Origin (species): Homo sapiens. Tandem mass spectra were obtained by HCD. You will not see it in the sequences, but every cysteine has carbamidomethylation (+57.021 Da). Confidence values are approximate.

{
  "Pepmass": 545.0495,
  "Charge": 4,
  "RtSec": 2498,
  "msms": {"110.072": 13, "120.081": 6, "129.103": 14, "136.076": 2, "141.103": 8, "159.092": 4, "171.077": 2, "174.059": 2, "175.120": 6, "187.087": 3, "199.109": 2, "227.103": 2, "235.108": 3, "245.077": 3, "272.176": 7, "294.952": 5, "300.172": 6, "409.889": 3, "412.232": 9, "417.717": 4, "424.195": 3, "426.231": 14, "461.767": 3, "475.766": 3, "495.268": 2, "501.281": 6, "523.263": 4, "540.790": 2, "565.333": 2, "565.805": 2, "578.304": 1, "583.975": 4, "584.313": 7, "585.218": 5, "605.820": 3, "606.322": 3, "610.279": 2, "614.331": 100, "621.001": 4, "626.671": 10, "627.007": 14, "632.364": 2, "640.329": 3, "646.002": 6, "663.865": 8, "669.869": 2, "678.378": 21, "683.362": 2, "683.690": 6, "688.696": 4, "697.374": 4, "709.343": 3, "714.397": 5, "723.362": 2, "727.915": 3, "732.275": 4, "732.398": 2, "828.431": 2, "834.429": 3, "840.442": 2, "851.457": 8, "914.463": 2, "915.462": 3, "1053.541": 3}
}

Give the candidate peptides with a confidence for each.
KLWATNHVPEMVRPTLER
Confidence in the match: 0.99
Also possible: none

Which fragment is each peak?
110.072 [immonium H] | 159.092 [immonium W] | 175.120 [y1] | 199.109 [int PT] | 227.103 [int PE] | 272.176 [int LW-CO] | 300.172 [int LW] | 409.889 [y10^3] | 417.717 [b7-NH3^2] | 424.195 [int ATNH] | 426.231 [b7^2] | 475.766 [b8^2] | 501.281 [y8^2] | 540.790 [parent-NH3^4] | 565.805 [y9^2] | 583.975 [y15^3] | 584.313 [y15^3 M+1] | 605.820 [y10-NH3^2] | 606.322 [y10-NH3^2 M+1] | 614.331 [y10^2] | 646.002 [y16^3] | 663.865 [y11^2] | 697.374 [b6-NH3] | 714.397 [b6] | 732.398 [y12^2] | 834.429 [b7-NH3] | 851.457 [b7]

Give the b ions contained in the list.
b6, b7 and b8.

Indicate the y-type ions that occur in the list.
y1, y8, y9, y10, y11, y12, y15 and y16.